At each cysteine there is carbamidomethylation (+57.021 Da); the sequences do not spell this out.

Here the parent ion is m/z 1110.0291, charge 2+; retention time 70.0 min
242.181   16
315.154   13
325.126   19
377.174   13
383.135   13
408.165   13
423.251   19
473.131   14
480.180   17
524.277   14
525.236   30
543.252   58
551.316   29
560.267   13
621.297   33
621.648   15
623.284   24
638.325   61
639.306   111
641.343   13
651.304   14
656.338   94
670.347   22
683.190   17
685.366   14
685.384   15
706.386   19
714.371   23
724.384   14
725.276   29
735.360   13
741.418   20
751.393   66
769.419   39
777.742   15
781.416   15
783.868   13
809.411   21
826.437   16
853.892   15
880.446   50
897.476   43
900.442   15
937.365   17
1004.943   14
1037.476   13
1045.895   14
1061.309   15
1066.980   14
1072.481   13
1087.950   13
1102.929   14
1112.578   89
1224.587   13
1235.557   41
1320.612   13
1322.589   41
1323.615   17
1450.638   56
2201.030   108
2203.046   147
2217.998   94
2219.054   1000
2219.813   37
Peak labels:
b5-H2O 525.236
b5 543.252
y4 551.316
b6-H2O 638.325
b6-NH3 639.306
b6 656.338
y5 714.371
a7 741.418
b7 769.419
b8-NH3 809.411
b8 826.437
b9-NH3 880.446
b9 897.476
y7 900.442
y10 1235.557
y11 1322.589
y13 1450.638
prec 2219.054
Putative peptide: VNNNTILGASGDYADYQYLK
Match confidence: very likely
Molecular formula: C98H147N25O34 | Precursor mass error: -4.8 ppm | Matched intensity: 60% | Cleavages seen: 9 of 19 | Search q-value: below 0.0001 | Measured neutral mass: 2218.044 Da

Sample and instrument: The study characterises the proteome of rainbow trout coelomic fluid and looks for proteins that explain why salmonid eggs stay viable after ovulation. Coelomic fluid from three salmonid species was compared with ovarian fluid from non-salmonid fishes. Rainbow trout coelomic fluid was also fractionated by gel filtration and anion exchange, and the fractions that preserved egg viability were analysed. Digestion enzyme: trypsin. Mass spectrometer used: timsTOF Pro.